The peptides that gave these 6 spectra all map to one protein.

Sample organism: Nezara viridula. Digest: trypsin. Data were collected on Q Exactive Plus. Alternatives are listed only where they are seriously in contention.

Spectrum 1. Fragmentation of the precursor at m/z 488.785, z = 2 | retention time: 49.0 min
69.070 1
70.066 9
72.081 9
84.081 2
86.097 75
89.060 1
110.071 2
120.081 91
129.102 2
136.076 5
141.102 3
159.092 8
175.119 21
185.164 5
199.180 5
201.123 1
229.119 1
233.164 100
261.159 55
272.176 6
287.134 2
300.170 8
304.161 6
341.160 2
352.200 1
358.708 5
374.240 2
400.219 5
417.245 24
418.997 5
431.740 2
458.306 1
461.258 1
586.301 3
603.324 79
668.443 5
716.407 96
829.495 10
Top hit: FLIWLER
How sure: near certain
Assigned peaks:
69.070 1 none
70.066 9 none
72.081 9 none
84.081 2 none
86.097 75 immonium L/I
89.060 1 none
110.071 2 none
120.081 91 immonium F
129.102 2 none
136.076 5 none
141.102 3 none
159.092 8 immonium W
175.119 21 y1
185.164 5 none
199.180 5 none
201.123 1 none
229.119 1 none
233.164 100 a2
261.159 55 b2
272.176 6 internal IW-CO
287.134 2 y2-NH3
300.170 8 internal IW
304.161 6 y2
341.160 2 none
352.200 1 none
358.708 5 y5 2+
374.240 2 b3
400.219 5 y3-NH3
417.245 24 y3
418.997 5 none
431.740 2 none
458.306 1 none
461.258 1 none
586.301 3 y4-NH3
603.324 79 y4
668.443 5 none
716.407 96 y5
829.495 10 y6

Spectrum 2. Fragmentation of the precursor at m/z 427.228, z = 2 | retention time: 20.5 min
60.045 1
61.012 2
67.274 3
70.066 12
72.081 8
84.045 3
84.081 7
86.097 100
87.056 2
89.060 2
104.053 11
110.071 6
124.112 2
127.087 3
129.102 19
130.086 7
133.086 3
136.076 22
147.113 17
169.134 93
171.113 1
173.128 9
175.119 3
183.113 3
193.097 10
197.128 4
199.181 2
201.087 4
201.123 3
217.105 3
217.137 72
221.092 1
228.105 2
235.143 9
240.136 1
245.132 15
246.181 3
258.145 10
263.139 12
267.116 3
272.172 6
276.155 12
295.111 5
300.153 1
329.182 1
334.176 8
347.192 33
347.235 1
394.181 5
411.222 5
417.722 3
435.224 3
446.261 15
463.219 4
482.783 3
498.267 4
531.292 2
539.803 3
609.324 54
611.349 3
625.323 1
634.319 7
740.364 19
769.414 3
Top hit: LMYVAEK
How sure: near certain
Assigned peaks:
60.045 1 none
61.012 2 none
67.274 3 none
70.066 12 none
72.081 8 immonium V
84.045 3 immonium E-H2O
84.081 7 immonium K-NH3
86.097 100 immonium L/I
87.056 2 none
89.060 2 none
104.053 11 immonium M
110.071 6 none
124.112 2 none
127.087 3 none
129.102 19 y1-H2O
130.086 7 y1-NH3
133.086 3 none
136.076 22 immonium Y
147.113 17 y1
169.134 93 none
171.113 1 internal VA
173.128 9 none
175.119 3 none
183.113 3 none
193.097 10 none
197.128 4 none
199.181 2 none
201.087 4 internal AE
201.123 3 none
217.105 3 none
217.137 72 a2
221.092 1 none
228.105 2 none
235.143 9 internal YV-CO
240.136 1 none
245.132 15 b2
246.181 3 none
258.145 10 y2-H2O
263.139 12 internal YV
267.116 3 internal MY-CO
272.172 6 none
276.155 12 y2
295.111 5 internal MY
300.153 1 internal VAE
329.182 1 y3-H2O
334.176 8 internal YVA
347.192 33 y3
347.235 1 none
394.181 5 internal MYV
411.222 5 none
417.722 3 none
435.224 3 none
446.261 15 y4
463.219 4 internal YVAE
482.783 3 none
498.267 4 none
531.292 2 none
539.803 3 none
609.324 54 y5
611.349 3 none
625.323 1 none
634.319 7 none
740.364 19 y6
769.414 3 none

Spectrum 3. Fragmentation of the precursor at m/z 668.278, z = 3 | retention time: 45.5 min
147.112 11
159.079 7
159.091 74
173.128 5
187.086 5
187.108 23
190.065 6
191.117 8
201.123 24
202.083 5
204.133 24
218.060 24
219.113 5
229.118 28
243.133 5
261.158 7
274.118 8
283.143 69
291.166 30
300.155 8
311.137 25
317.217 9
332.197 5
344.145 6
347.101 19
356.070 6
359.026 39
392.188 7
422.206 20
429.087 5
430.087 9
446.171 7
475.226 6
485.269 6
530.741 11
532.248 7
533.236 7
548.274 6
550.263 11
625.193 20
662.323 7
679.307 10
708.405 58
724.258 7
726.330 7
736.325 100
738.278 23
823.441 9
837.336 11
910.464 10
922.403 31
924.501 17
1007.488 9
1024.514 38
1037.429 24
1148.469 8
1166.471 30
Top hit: GC(cam)EYDLVEDWGEQMSGK
How sure: near certain
Assigned peaks:
147.112 11 y1
159.079 7 none
159.091 74 immonium W
173.128 5 none
187.086 5 none
187.108 23 y2-NH3
190.065 6 a2
191.117 8 none
201.123 24 internal DL-CO
202.083 5 none
204.133 24 y2
218.060 24 b2
219.113 5 none
229.118 28 internal DL
243.133 5 none
261.158 7 none
274.118 8 none
283.143 69 none
291.166 30 y3
300.155 8 none
311.137 25 none
317.217 9 none
332.197 5 none
344.145 6 internal VED
347.101 19 b3
356.070 6 none
359.026 39 none
392.188 7 none
422.206 20 y4
429.087 5 none
430.087 9 none
446.171 7 internal GEQM
475.226 6 none
485.269 6 none
530.741 11 none
532.248 7 y5-H2O
533.236 7 y5-NH3
548.274 6 none
550.263 11 y5
625.193 20 b5
662.323 7 none
679.307 10 y6
708.405 58 none
724.258 7 none
726.330 7 none
736.325 100 y7
738.278 23 b6
823.441 9 none
837.336 11 b7
910.464 10 none
922.403 31 y8
924.501 17 none
1007.488 9 none
1024.514 38 none
1037.429 24 y9
1148.469 8 y10-H2O
1166.471 30 y10

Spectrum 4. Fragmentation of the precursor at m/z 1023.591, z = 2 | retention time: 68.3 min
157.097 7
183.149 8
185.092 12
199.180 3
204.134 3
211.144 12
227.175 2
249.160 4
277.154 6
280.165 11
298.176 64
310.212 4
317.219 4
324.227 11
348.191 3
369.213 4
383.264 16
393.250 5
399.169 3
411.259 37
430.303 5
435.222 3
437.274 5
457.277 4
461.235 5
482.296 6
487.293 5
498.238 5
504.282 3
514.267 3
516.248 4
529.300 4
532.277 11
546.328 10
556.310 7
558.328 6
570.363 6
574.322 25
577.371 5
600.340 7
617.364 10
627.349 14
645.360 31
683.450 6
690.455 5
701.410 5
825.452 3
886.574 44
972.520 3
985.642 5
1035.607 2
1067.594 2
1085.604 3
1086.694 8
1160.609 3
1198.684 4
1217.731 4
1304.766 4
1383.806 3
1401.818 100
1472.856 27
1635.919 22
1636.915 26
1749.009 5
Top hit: SPIIYAPSMTVPVLFLLGK
How sure: near certain
Assigned peaks:
157.097 7 a2
183.149 8 internal PI-CO
185.092 12 b2
199.180 3 internal II-CO
204.134 3 y2
211.144 12 internal PI
227.175 2 internal II
249.160 4 internal IY-CO
277.154 6 internal IY
280.165 11 b3-H2O
298.176 64 b3
310.212 4 internal PVL
317.219 4 y3
324.227 11 internal PII
348.191 3 internal IYA
369.213 4 none
383.264 16 a4
393.250 5 b4-H2O
399.169 3 none
411.259 37 b4
430.303 5 y4
435.222 3 none
437.274 5 none
457.277 4 none
461.235 5 none
482.296 6 none
487.293 5 internal PIIY
498.238 5 none
504.282 3 none
514.267 3 none
516.248 4 internal PSMTV
529.300 4 none
532.277 11 none
546.328 10 a5
556.310 7 b5-H2O
558.328 6 internal PIIYA
570.363 6 internal PVLFL
574.322 25 b5
577.371 5 y5
600.340 7 none
617.364 10 a6
627.349 14 b6-H2O
645.360 31 b6
683.450 6 internal PVLFLL
690.455 5 y6
701.410 5 y13 2+
825.452 3 none
886.574 44 y8
972.520 3 none
985.642 5 y9
1035.607 2 none
1067.594 2 none
1085.604 3 none
1086.694 8 y10
1160.609 3 b11
1198.684 4 none
1217.731 4 y11
1304.766 4 y12
1383.806 3 y13-H2O
1401.818 100 y13
1472.856 27 y14
1635.919 22 y15
1636.915 26 y15 isotope
1749.009 5 y16

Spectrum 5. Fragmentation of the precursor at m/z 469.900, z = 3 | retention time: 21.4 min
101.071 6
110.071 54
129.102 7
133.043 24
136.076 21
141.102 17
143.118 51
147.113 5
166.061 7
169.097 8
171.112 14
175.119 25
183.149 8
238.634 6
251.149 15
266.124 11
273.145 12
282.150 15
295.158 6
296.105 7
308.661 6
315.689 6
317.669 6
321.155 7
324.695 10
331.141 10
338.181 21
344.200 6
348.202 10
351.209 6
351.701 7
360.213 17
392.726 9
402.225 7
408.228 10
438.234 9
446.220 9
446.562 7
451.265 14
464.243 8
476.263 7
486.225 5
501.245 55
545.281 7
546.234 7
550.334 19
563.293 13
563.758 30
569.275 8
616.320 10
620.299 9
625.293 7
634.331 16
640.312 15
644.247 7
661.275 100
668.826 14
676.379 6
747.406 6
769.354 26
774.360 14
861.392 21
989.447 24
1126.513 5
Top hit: APIHQSLC(cam)YYR
How sure: near certain
Assigned peaks:
101.071 6 immonium Q
110.071 54 immonium H
129.102 7 none
133.043 24 immonium C(cam)
136.076 21 immonium Y
141.102 17 a2
143.118 51 none
147.113 5 none
166.061 7 none
169.097 8 b2
171.112 14 none
175.119 25 y1
183.149 8 none
238.634 6 none
251.149 15 internal IH
266.124 11 internal HQ
273.145 12 none
282.150 15 none
295.158 6 none
296.105 7 none
308.661 6 b6-H2O 2+
315.689 6 none
317.669 6 b6 2+
321.155 7 y2-NH3
324.695 10 none
331.141 10 y4 2+
338.181 21 y2
344.200 6 none
348.202 10 internal PIH
351.209 6 none
351.701 7 none
360.213 17 none
392.726 9 none
402.225 7 none
408.228 10 none
438.234 9 none
446.220 9 y10 3+
446.562 7 none
451.265 14 none
464.243 8 none
476.263 7 internal PIHQ
486.225 5 y7-H2O 2+
501.245 55 y3
545.281 7 none
546.234 7 none
550.334 19 none
563.293 13 internal PIHQS
563.758 30 y8 2+
569.275 8 none
616.320 10 b6-H2O
620.299 9 y9 2+
625.293 7 none
634.331 16 b6
640.312 15 none
644.247 7 y4-NH3
661.275 100 y4
668.826 14 y10 2+
676.379 6 internal PIHQSL
747.406 6 none
769.354 26 none
774.360 14 y5
861.392 21 y6
989.447 24 y7
1126.513 5 y8

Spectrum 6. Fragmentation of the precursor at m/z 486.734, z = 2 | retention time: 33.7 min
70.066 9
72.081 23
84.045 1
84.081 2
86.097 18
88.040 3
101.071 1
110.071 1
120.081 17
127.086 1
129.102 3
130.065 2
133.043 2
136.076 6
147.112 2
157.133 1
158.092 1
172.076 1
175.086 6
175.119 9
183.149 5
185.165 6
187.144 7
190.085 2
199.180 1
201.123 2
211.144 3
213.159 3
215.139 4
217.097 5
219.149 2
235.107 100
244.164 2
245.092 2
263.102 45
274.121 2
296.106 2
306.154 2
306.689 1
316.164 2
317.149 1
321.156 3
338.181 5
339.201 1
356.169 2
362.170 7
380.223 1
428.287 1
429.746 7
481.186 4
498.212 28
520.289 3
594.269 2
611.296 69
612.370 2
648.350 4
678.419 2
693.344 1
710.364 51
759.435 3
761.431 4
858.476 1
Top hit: DFVLC(cam)YR
How sure: near certain
Assigned peaks:
70.066 9 none
72.081 23 immonium V
84.045 1 none
84.081 2 none
86.097 18 immonium L/I
88.040 3 a1
101.071 1 none
110.071 1 none
120.081 17 immonium F
127.086 1 none
129.102 3 none
130.065 2 none
133.043 2 immonium C(cam)
136.076 6 immonium Y
147.112 2 none
157.133 1 none
158.092 1 y1-NH3
172.076 1 none
175.086 6 none
175.119 9 y1
183.149 5 none
185.165 6 internal VL-CO
187.144 7 none
190.085 2 none
199.180 1 none
201.123 2 none
211.144 3 none
213.159 3 internal VL
215.139 4 none
217.097 5 none
219.149 2 none
235.107 100 a2
244.164 2 none
245.092 2 b2-H2O
263.102 45 b2
274.121 2 internal LC(cam)
296.106 2 none
306.154 2 y4 2+
306.689 1 none
316.164 2 none
317.149 1 none
321.156 3 y2-NH3
338.181 5 y2
339.201 1 none
356.169 2 none
362.170 7 b3
380.223 1 none
428.287 1 none
429.746 7 none
481.186 4 y3-NH3
498.212 28 y3
520.289 3 none
594.269 2 y4-NH3
611.296 69 y4
612.370 2 none
648.350 4 none
678.419 2 none
693.344 1 y5-NH3
710.364 51 y5
759.435 3 none
761.431 4 none
858.476 1 none

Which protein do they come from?
acylaminoacyl-peptidase (NEZAVI_LOCUS8065, A0A9P0MMM0).

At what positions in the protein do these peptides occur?
LMYVAEK (162-168), GCEYDLVEDWGEQMSGK (192-208), FLIWLER (300-306), DFVLCYR (410-416), SPIIYAPSMTVPVLFLLGK (638-656), APIHQSLCYYR (661-671).

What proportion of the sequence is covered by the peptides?
68/717 residues (9%).